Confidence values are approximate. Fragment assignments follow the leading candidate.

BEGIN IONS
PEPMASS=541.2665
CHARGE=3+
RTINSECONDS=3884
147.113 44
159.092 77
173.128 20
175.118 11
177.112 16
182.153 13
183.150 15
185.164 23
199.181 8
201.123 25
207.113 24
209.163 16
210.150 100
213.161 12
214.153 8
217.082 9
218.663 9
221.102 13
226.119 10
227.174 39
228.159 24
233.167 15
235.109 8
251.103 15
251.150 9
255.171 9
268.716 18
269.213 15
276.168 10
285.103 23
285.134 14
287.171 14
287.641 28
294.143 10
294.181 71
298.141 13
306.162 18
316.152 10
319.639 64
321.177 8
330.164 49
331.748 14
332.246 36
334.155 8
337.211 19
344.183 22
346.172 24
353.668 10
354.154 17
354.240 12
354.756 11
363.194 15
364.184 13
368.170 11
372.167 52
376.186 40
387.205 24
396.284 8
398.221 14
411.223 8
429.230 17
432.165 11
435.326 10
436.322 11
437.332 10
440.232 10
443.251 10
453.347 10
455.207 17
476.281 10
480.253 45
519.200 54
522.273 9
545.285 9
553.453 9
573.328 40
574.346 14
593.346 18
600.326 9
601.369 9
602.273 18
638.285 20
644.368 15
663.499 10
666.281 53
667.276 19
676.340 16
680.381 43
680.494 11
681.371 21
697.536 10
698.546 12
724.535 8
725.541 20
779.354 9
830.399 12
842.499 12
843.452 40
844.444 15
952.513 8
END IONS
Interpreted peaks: y1 at 147.113 | y2 at 294.181 | y3 at 480.253 | y4 at 593.346 | y5 at 680.381 | y6 at 843.452 | b2 at 235.109 | b3 at 372.167 | b4 at 519.200 | b5 at 666.281 | b6 at 779.354 | b3-H2O at 354.154 | b4-CH4SO at 455.207 | b4-H2O²⁺ at 251.103 | b5-CH4SO at 602.273 | a2 at 207.113 | internal IYS at 364.184 | internal SLW at 387.205 | W immonium at 159.092
Possible sequences:
1. SFHM(ox)FIYSLWFK 0.99
Elemental formula: C82H108N16O17S
Calculated mass: 1620.7799 Da
Precursor error: -1.4 ppm
Intensity explained: 32%
Cleavages seen: 10 of 11
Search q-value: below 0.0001
Protein: Epididymal secretory protein E3-alpha (EDDM3A, Q14507)
Neutral mass: 1620.778 Da
Order not shown by the fragments: S1-F2

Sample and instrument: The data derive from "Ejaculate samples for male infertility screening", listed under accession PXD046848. This one is from Homo sapiens. Sample conditions: material: whole ejaculate; clinical group: healthy normozoospermic fertile. The protein sample was treated with trypsin for digestion. MS/MS acquired on Q Exactive HF.